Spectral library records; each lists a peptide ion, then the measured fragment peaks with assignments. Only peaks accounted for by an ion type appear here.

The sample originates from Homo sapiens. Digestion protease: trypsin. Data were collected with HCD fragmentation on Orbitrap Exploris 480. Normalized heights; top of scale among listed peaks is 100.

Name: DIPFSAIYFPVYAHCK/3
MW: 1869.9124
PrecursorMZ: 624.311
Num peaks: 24
120.081 100 immonium F
129.102 22 y1-18
136.076 41 immonium Y
147.113 9 y1
169.134 11 int(PV-28)
197.128 8 int(PV)
201.124 87 a2
217.134 22 int(PF-28)
229.118 12 b2
241.078 5 int(HC)
245.128 14 int(PF)
314.150 5 int(PFS-18)
332.162 14 int(PFS)
387.181 13 y3
403.197 24 int(PFSA)
409.205 19 y7^2
458.218 7 y4
516.284 20 int(PFSAI)
621.280 22 y5
679.348 14 int(PFSAIY)
720.341 11 y6
817.402 55 y7
964.475 12 y8
1127.539 9 y9
Chance of being right: 99%